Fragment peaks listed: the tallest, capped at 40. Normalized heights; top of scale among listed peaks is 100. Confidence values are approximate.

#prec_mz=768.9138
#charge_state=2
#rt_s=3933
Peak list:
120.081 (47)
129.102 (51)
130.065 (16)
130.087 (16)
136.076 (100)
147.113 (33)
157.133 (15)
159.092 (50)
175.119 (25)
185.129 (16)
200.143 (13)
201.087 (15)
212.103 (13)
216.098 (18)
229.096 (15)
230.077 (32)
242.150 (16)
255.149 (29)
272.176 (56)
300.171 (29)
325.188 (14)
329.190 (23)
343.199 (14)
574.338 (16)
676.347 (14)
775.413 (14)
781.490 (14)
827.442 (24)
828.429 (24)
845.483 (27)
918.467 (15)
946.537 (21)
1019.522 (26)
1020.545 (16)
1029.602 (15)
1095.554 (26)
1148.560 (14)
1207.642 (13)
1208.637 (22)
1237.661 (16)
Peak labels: 147.11 = y1+ +K, 845.48 = y7+, 946.54 = y8+ +T, 1237.66 = y10+ +YQ, 300.17 = b2+ +WL, 129.10 = y1-H2O+, 130.09 = y1-NH3+, 781.49 = y7-CH4SO+, 272.18 = a2+, 136.08 = Imm-Y, 159.09 = Imm-W
Match: WLYQTPM[Oxidation]DILIK, 0.90
Modifications: oxidation on M7; Explained intensity: 42%

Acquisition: Derived from Maribacter sp. MAR_2009_72. Recorded for this sample: strain: MAR_2009_72 (DSM 29384); material: cells; medium: HaHa_100V with 0.3 g/L casamino acids; treatment: galactose; dose: 2 g/L; time: harvest at OD600 0.25. Peptides were generated by digestion with trypsin. Tandem mass spectra were obtained on Q Exactive HF by means of HCD fragmentation.